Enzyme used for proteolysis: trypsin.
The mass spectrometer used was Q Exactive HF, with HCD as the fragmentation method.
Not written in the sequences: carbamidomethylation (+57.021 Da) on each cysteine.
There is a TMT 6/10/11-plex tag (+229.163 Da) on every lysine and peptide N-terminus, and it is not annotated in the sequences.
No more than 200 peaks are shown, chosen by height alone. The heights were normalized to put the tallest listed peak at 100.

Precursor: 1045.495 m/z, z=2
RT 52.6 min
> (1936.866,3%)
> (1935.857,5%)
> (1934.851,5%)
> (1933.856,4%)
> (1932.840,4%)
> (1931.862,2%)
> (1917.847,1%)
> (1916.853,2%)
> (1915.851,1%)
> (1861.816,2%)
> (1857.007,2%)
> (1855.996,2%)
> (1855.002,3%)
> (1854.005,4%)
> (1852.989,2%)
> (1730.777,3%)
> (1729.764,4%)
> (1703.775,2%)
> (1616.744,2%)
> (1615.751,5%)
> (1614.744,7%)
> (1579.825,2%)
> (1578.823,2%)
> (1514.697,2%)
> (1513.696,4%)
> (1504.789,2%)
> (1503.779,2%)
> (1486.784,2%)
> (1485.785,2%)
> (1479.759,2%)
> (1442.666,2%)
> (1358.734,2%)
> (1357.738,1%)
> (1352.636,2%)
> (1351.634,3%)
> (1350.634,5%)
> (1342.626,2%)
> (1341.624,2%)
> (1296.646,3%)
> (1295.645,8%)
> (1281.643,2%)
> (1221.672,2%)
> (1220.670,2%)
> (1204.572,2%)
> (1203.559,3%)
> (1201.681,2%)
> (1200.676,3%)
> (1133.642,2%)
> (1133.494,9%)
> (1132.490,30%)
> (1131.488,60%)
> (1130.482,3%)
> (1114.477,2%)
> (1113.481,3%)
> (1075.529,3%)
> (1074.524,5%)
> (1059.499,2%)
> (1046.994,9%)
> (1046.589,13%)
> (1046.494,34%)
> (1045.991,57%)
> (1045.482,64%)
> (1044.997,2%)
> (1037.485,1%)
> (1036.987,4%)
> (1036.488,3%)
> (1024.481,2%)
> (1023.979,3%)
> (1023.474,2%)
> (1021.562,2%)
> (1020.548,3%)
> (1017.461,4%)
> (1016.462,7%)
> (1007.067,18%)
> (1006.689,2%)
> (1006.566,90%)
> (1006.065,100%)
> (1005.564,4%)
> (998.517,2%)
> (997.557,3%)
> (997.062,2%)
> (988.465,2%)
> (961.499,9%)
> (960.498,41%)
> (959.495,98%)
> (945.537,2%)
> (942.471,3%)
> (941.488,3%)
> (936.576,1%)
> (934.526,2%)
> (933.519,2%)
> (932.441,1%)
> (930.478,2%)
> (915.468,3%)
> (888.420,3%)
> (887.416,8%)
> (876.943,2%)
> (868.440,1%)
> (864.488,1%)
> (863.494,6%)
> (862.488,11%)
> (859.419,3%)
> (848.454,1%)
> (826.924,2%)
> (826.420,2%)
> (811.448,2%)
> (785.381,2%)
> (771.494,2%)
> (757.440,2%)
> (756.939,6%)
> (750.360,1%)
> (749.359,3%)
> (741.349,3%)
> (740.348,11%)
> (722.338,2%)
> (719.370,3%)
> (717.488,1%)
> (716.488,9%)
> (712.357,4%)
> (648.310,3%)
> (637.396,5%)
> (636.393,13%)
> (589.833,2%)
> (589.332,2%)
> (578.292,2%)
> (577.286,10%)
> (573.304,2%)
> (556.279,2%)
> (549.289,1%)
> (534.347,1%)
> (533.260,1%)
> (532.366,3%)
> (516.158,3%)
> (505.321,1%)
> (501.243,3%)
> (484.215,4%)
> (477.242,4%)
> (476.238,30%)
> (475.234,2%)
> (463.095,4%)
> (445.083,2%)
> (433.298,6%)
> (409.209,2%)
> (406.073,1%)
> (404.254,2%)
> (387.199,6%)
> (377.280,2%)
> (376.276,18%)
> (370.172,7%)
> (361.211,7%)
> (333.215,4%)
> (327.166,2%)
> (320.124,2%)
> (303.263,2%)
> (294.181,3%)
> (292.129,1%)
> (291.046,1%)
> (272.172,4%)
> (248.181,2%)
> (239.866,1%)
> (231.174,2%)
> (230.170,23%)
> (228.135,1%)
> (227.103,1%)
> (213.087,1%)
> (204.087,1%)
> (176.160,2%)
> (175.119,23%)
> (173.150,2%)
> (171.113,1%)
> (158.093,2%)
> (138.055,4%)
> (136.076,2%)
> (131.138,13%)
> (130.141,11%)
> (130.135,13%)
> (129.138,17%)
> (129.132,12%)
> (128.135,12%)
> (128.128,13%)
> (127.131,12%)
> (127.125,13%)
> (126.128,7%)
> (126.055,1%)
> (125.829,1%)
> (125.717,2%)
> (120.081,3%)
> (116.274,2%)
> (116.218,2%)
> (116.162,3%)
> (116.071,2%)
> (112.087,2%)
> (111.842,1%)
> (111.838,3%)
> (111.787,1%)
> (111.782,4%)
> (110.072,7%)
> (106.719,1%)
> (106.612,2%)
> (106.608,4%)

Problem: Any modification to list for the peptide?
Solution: Negative.

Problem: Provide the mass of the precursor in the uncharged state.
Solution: 2088.975 Da, from (m/z − 1.00728) × 2.

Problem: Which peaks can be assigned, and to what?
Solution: 175.119 (y1+); 387.199 (y3+); 501.243 (y4+); 648.310 (y5+); 749.359 (y6+); 959.495 (y8+); 1074.524 (y9+); 1203.559 (y10+); 1350.634 (y11+); 1513.696 (y12+); 1614.744 (y13+); 1729.764 (y14+); 361.211 (b1+); 476.238 (b2+); 577.286 (b3+); 740.348 (b4+); 887.416 (b5+); 1016.462 (b6+); 1131.488 (b7+); 1341.624 (b9+); 1442.666 (b10+); 1703.775 (b12+); 1915.851 (b14+); 158.093 (y1-NH3+); 370.172 (y3-NH3+); 484.215 (y4-NH3+); 941.488 (y8-H2O+); 942.471 (y8-NH3+); 722.338 (b4-H2O+); 1113.481 (b7-H2O+); 333.215 (a1+); 549.289 (a3+); 712.357 (a4+); 859.419 (a5+); 988.465 (a6+); 1036.488 (precursor-H2O++); 213.087 (internal DP); 573.304 (internal PLTFN); 112.087 (immonium R-NH3); 120.081 (immonium F); 136.076 (immonium Y); 230.170 (cleaved tag); 126.128 (reporter); 127.125 (reporter); 127.131 (reporter); 128.128 (reporter); 128.135 (reporter); 129.132 (reporter); 129.138 (reporter); 130.135 (reporter); 130.141 (reporter); 131.138 (reporter); 231.174 (cleaved tag isotope); 477.242 (b2+ isotope); 578.292 (b3+ isotope); 741.349 (b4+ isotope); 750.360 (y6+ isotope); 888.420 (b5+ isotope); 960.498 (y8+ isotope); 961.499 (y8+ 2nd isotope); 1017.461 (b6+ isotope); 1036.987 (precursor-H2O++ isotope); 1037.485 (precursor-H2O++ 2nd isotope); 1075.529 (y9+ isotope); 1114.477 (b7-H2O+ isotope); 1132.490 (b7+ isotope); 1133.494 (b7+ 2nd isotope); 1204.572 (y10+ isotope); 1342.626 (b9+ isotope); 1351.634 (y11+ isotope); 1352.636 (y11+ 2nd isotope); 1514.697 (y12+ isotope); 1615.751 (y13+ isotope); 1616.744 (y13+ 2nd isotope); 1730.777 (y14+ isotope); 1916.853 (b14+ isotope); 1917.847 (b14+ 2nd isotope)

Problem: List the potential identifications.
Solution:
#1 MDTYFEDPLTFNPDR (firm)

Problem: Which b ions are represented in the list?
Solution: b1, b2, b3, b4, b5, b6, b7, b9, b10, b12 and b14.

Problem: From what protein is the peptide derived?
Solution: Cholesterol 24-hydroxylase (Cyp46a1, Q9WVK8), residues 401 to 415.